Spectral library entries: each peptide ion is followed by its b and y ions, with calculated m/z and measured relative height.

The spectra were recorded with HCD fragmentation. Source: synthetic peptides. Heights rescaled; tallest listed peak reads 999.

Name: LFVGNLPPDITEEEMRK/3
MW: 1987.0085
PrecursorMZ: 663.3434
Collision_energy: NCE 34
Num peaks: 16
147.113 296 y(1)
261.160 219 b(2)
434.254 58 y(3)
531.293 57 b(5)
563.297 26 y(4)
624.300 80 y(10)++
672.827 999 y(11)++
692.340 28 y(5)
729.369 112 y(12)++
821.382 59 y(6)
922.430 59 y(7)
953.509 34 b(9)
1035.514 64 y(8)
1150.541 53 y(9)
1247.594 257 y(10)
1344.646 340 y(11)

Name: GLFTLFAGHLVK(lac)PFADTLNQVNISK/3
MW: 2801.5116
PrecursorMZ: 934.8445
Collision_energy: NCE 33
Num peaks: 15
147.113 999 y(1)
171.113 239 b(2)
234.145 698 y(2)
318.181 193 b(3)
347.229 356 y(3)
419.229 329 b(4)
461.272 541 y(4)
529.295 192 b(10)++
688.399 308 y(6)
807.440 194 b(8)
944.499 383 b(9)
944.504 383 b(17)++
1057.583 908 b(10)
1156.651 759 b(11)
1356.767 810 b(12)

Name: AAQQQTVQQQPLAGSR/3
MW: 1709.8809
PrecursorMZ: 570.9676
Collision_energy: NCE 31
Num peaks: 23
143.081 119 b(2)
175.119 373 y(1)
252.150 45 y(5)++
271.140 93 b(3)
300.677 140 y(6)++
319.172 78 y(3)
364.706 3 y(7)++
390.210 230 y(4)
399.199 72 b(4)
428.735 10 y(8)++
492.765 9 y(9)++
503.294 132 y(5)
527.257 175 b(5)
542.299 31 y(10)++
600.346 999 y(6)
628.305 77 b(6)
727.373 57 b(7)
728.405 138 y(7)
784.911 10 y(14)++
855.432 3 b(8)
856.464 149 y(8)
983.490 43 b(9)
984.522 76 y(9)

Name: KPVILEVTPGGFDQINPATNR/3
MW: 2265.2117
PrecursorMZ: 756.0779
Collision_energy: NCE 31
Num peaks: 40
175.119 166 y(1)
226.155 17 b(2)
279.653 119 y(5)++
289.162 23 y(2)
325.223 36 b(3)
390.210 92 y(3)
438.307 70 b(4)
457.246 3 y(8)++
461.247 47 y(4)
517.816 16 b(10)++
546.327 34 b(11)++
551.392 150 b(5)
558.299 903 y(5)
588.294 5 y(10)++
672.342 999 y(6)
677.374 47 b(13)++
680.434 100 b(6)
693.842 126 y(13)++
741.404 62 b(14)++
744.365 22 y(14)++
779.503 217 b(7)
785.426 293 y(7)
797.946 17 b(15)++
880.550 518 b(8)
903.493 6 b(17)++
913.485 84 y(8)
971.505 4 y(18)++
977.603 22 b(9)
1021.039 22 y(19)++
1028.512 128 y(9)
1034.625 8 b(10)
1091.646 90 b(11)
1232.602 21 y(11)
1238.714 38 b(12)
1289.623 47 y(12)
1353.741 39 b(13)
1386.676 74 y(13)
1586.792 23 y(15)
1594.884 25 b(15)
1708.927 11 b(16)

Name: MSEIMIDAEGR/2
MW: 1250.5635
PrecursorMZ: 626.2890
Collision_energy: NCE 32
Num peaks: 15
175.119 666 y(1)
219.080 269 b(2)
232.140 227 y(2)
348.122 674 b(3)
361.183 312 y(3)
432.220 306 y(4)
452.731 51 y(8)++
547.247 484 y(5)
660.331 762 y(6)
705.331 27 b(6)
791.372 999 y(7)
891.395 26 b(8)
904.456 391 y(8)
1033.498 148 y(9)
1120.530 154 y(10)

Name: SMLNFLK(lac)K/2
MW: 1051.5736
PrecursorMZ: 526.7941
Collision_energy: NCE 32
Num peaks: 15
147.113 219 y(1)
219.080 999 b(2)
332.164 118 b(3)
347.229 740 y(2)
417.758 49 y(6)++
446.207 26 b(4)
453.741 6 b(7)++
460.313 400 y(3)
593.275 28 b(5)
607.381 438 y(4)
706.359 10 b(6)
721.424 847 y(5)
834.508 960 y(6)
906.475 2 b(7)
965.549 16 y(7)

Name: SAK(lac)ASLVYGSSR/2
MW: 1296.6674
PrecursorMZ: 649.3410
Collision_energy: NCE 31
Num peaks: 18
159.076 104 b(2)
175.119 258 y(1)
262.151 82 y(2)
349.183 50 y(3)
359.193 994 b(3)
406.204 220 y(4)
430.230 221 b(4)
470.248 17 y(9)++
517.262 6 b(5)
562.285 28 b(11)++
569.268 404 y(5)
668.336 528 y(6)
729.414 25 b(7)
781.420 289 y(7)
868.452 999 y(8)
939.489 800 y(9)
1123.563 21 b(11)
1139.605 107 y(10)

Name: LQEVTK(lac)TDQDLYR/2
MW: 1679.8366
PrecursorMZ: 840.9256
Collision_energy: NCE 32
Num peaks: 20
175.119 999 y(1)
242.150 516 b(2)
338.182 80 y(2)
371.193 562 b(3)
451.266 122 y(3)
470.261 78 b(4)
494.253 84 b(8)++
566.293 103 y(4)
571.309 131 b(5)
606.299 49 y(9)++
694.352 218 y(5)
771.425 43 b(6)
809.379 201 y(6)
872.472 24 b(7)
910.427 300 y(7)
1110.543 295 y(8)
1211.590 665 y(9)
1310.659 170 y(10)
1439.701 380 y(11)
1567.760 13 y(12)

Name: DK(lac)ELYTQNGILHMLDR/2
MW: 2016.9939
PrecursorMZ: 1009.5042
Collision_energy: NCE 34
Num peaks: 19
175.119 427 y(1)
290.146 115 y(2)
316.150 629 b(2)
403.230 158 y(3)
445.193 999 b(3)
534.270 282 y(4)
558.277 204 b(4)
649.338 76 y(11)++
671.329 399 y(5)
784.413 317 y(6)
787.411 57 y(13)++
822.388 83 b(6)
897.497 67 y(7)
954.519 257 y(8)
1068.562 360 y(9)
1196.620 301 y(10)
1297.668 698 y(11)
1460.731 422 y(12)
1573.816 200 y(13)